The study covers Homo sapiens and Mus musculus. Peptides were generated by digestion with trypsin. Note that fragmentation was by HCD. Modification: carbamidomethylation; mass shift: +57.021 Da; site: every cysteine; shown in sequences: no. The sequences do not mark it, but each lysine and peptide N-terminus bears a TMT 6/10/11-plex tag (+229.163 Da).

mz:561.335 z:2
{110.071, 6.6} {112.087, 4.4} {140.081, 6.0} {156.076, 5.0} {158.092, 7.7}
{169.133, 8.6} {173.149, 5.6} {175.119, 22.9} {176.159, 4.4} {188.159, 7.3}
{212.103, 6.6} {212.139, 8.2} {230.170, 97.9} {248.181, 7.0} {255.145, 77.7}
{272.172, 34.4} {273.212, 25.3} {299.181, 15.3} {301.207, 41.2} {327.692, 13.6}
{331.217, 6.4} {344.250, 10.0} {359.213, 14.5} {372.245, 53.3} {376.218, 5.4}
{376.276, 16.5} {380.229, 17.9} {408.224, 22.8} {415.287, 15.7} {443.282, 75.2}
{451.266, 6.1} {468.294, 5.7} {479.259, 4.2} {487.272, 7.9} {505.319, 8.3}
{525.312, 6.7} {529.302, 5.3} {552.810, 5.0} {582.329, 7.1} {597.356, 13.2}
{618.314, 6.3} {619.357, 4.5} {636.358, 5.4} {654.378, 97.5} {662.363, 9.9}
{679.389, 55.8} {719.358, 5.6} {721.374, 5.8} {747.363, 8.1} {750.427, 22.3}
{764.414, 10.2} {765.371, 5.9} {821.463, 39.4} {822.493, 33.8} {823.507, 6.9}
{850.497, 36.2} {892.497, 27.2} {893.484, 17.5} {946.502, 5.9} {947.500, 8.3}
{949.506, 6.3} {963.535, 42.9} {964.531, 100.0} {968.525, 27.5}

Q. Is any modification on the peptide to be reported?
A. The answer is no.

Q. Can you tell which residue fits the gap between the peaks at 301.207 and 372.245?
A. A residue mass of 71.037, that of alanine (A), matches the observed gap of 71.038.

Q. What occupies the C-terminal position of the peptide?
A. R = arginine.

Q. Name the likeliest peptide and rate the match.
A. AAAPGGPVPR
How sure: 99%
Not ruled out: none found

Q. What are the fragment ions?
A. cleaved tag 230.170 | b6 654.378 | y2-17 255.145 | b3 443.282 | y7 679.389 | b2 372.245 | b1 301.207 | y9 821.463 | b8 850.497 | y2 272.172 | a1 273.212 | y1 175.119 | int. PGGPV 408.224 | y8 750.427 | a3 415.287 | b5 597.356 | a2 344.250 | y7-17 662.363 | y1-17 158.092 | y5 525.312 | int. PGG 212.103 | y4-17 451.266 | y4 468.294 | imm. R-17 112.087